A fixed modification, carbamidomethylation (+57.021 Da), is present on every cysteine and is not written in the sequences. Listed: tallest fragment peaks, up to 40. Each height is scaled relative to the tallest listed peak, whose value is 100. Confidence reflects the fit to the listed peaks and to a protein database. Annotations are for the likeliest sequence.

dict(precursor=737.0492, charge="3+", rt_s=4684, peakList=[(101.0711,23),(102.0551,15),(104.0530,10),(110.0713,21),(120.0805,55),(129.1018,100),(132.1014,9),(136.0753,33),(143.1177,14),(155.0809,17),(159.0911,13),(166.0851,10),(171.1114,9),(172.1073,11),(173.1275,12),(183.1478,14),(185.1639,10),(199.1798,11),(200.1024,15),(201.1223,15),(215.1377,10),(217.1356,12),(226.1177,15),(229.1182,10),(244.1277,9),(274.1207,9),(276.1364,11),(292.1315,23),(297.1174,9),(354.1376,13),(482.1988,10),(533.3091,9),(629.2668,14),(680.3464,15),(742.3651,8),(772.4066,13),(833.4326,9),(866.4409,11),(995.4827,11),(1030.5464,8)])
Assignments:
101.0711,a(1)
102.0551,immonium E
104.0530,immonium M
120.0805,immonium F
132.1014,y(1)
172.1073,a(2)
200.1024,b(2)
274.1207,y(2)-H2O
292.1315,y(2)
297.1174,b(3)-NH3
354.1376,b(4)-NH3
482.1988,b(5)-NH3
533.3091,y(4)
629.2668,b(6)-NH3
680.3464,y(5)
866.4409,y(7)
995.4827,y(8)
What it could be: {"QANGQFIDKLVESVM(ox)KLCL": "90%"}
Modifications: oxidation on M15 | Elemental formula: C96H161N25O30S2 | Theoretical neutral mass: 2208.1283 Da | Precursor mass error: -1.1 ppm | Intensity explained: 40% | Residues whose order the peaks leave open: Q1-A2, N3-V11, S13-V14, K16-L17

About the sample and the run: Sample source (organism): Homo sapiens. Experimental condition: material: ejaculated spermatozoa. Fragmentation mode: HCD.